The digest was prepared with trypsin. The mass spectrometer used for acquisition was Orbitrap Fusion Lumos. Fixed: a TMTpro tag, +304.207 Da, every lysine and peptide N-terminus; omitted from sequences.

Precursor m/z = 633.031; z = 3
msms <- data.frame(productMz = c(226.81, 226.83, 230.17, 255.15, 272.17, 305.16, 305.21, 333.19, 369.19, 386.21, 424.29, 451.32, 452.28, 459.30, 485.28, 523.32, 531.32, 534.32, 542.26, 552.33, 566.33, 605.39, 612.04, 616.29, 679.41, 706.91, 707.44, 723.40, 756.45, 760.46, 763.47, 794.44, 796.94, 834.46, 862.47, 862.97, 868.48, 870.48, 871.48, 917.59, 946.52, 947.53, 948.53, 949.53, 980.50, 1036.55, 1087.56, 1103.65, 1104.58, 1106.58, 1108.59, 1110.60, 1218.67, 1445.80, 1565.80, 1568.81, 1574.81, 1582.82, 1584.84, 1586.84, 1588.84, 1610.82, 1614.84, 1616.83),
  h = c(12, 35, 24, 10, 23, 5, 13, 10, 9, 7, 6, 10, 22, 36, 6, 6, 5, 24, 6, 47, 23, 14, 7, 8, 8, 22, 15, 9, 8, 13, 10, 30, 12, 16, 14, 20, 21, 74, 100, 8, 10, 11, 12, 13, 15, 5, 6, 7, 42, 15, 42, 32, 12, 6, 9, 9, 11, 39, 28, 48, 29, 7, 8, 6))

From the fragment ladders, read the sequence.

Precursor: m/z 633.031; charge: 3+; neutral mass: 1896.071 Da.

The y series is read from the C-terminus and starts from water plus a proton (19.018):
y2 272.17: +253.15 = a gap, perhaps P + R
y3 386.21: +114.04 = N
y4 485.28: +99.07 = V
y5 917.59: +432.31 = K(+304.21)
y ion 1103.65: +186.06 = a gap, perhaps W, or A + D, or E + G
y ion 1218.67: +115.02 = D
y ion 1445.80: +227.13 = a gap, perhaps A + R, or L/I + N, or Q + V
The whole peptide (MH+) lies 451.28 above the last y ion, matching F with the terminal +304.21

b series, read from the N-terminus, starting from a proton (1.007):
b1 452.28: +451.27 = F with the terminal +304.21
b2 566.33: +114.05 = N
b3 679.41: +113.08 = L/I
b4 794.44: +115.03 = D
b ion 980.50: +186.06 = a gap, perhaps W, or A + D, or E + G

Together the steps give FNLD[gap 186.06]KVN[gap 253.15], with each open stretch written as its mass. L = Leu or Ile.

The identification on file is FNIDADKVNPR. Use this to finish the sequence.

AD weighs 186.064, for the gap of 186.06.
PR weighs 253.154, for the gap of 253.15.
Peptide mass: 1896.071 Da (calculated).

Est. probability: 0.99
Annotation: 255.15 y2-17, 272.17 y2, 305.21 intact tag, 369.19 y3-17, 386.21 y3, 424.29 a1, 452.28 b1, 459.30 y5^2+, 485.28 y4, 552.33 y7^2+, 566.33 b2, 679.41 b3, 706.91 b7^2+, 723.40 y10^2+, 756.45 b8^2+, 794.44 b4, 917.59 y5, 980.50 b6, 1103.65 y7, 1218.67 y8, 1445.80 y10